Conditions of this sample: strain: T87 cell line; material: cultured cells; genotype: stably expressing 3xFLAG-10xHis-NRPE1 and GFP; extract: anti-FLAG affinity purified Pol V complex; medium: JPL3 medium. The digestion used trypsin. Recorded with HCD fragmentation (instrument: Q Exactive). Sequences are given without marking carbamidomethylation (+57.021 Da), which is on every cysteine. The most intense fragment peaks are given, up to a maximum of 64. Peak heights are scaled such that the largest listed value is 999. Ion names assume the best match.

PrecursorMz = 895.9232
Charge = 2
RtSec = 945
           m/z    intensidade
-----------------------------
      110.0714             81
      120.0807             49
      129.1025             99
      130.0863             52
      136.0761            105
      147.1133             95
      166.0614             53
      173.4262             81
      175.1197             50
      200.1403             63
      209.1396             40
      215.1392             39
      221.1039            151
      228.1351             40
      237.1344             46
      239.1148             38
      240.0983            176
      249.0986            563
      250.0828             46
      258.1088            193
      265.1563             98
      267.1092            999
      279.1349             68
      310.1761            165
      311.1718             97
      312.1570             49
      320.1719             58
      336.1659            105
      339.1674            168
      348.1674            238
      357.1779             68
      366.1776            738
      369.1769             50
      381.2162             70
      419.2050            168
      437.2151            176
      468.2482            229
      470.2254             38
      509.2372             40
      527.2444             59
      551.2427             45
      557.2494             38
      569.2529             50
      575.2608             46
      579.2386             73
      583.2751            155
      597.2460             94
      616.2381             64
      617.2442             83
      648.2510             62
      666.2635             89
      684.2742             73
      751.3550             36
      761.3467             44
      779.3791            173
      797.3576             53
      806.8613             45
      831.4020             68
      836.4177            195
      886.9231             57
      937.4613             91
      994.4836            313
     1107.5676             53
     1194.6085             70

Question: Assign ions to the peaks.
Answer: y1 at 147.1133, y2 at 310.1761, y3 at 381.2162, y4 at 468.2482, y5 at 583.2751, y8 at 836.4177, y9 at 937.4613, y10 at 994.4836, y11 at 1107.5676, y12 at 1194.6085, y16++ at 831.4020, b2 at 267.1092, b3 at 366.1776, b4 at 437.2151, b5 at 597.2460, b6 at 684.2742, b7 at 797.3576, y1-H2O at 129.1025, y1-NH3 at 130.0863, b2-H2O at 249.0986, b3-H2O at 348.1674, b4-H2O at 419.2050, b5-H2O at 579.2386, b6-H2O at 666.2635, a2 at 239.1148, a5 at 569.2529, precursor-H2O++ at 886.9231, HV-CO internal at 209.1396, HV internal at 237.1344, PVD internal at 312.1570, GPVD internal at 369.1769, PVDSA internal at 470.2254, immonium H at 110.0714, immonium Y at 136.0761

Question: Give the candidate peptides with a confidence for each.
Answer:
* EHVACSIGTGPVDSAYK [0.99]

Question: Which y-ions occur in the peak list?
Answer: y1, y2, y3, y4, y5, y8, y9, y10, y11, y12 and y16.

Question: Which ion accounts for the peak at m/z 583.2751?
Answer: Peak at m/z 583.2751, assigned y5: the last 5 residues (DSAYK), charge 1+.

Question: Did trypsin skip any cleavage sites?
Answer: No missed sites.